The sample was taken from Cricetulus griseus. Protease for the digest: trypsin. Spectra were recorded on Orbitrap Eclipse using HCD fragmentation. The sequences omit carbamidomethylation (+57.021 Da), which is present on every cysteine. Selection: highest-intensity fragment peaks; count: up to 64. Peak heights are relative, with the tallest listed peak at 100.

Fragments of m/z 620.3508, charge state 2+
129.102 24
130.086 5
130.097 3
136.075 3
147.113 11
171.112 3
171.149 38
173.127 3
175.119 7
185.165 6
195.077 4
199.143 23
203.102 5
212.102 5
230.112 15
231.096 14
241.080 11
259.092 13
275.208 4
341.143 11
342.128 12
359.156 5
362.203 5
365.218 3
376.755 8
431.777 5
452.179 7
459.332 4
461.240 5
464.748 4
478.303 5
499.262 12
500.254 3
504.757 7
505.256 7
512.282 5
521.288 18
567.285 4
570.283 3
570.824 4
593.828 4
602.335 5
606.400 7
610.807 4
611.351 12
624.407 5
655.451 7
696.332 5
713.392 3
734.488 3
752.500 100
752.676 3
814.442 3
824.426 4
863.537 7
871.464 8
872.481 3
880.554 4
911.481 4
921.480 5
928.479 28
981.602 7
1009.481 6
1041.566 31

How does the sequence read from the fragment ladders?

Neutral precursor mass: 1238.687 Da, from m/z 620.3508 at charge 2+.

In the y series, reading runs from the C-terminus and begins at water plus a proton (19.018):
y1 147.113: +128.095 = K
y3 362.203: +215.090 = perhaps N + T, or Q + S (order unknown)
y4 499.262: +137.059 = H
y6 713.392: +214.130 = perhaps L/I + T (order unknown)
y7 814.442: +101.050 = T
y8 871.464: +57.022 = G
y9 928.479: +57.015 = G
y10 1041.566: +113.087 = L/I
Step from the last y ion to MH+: 198.13 = a gap consistent with V + V

These singly charged ions give only part of the sequence: <198.13>LGGT<214.130>H<215.090>K. Leu and Ile weigh the same, so both are written L.

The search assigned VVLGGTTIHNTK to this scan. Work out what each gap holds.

- VV: calculated 198.137, observed 198.13
- TI: calculated 214.132, observed 214.130
- NT: calculated 215.091, observed 215.090
The peptide's calculated mass is 1238.698 Da.

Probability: 0.99
Fragment ions: 171.15 (a_2) | 1041.57 (y_10) | 928.48 (y_9) | 129.10 (y_1-H2O) | 199.14 (b_2) | 521.29 (y_10(2+)) | 499.26 (y_4) | 611.35 (p-H2O(2+)) | 147.11 (y_1) | 871.46 (y_8) | 130.09 (y_1-NH3) | 362.20 (y_3) | 512.28 (y_10-H2O(2+)) | 464.75 (y_9(2+)) | 570.82 (y_11(2+)) | 814.44 (y_7) | 713.39 (y_6)
Probable second peptide in the scan: EETQPPVALKK (2+), giving 259.09 (b_2) | 275.21 (y_2) | 459.33 (y_4) | 655.45 (y_6) | 752.50 (y_7) | 981.60 (y_9)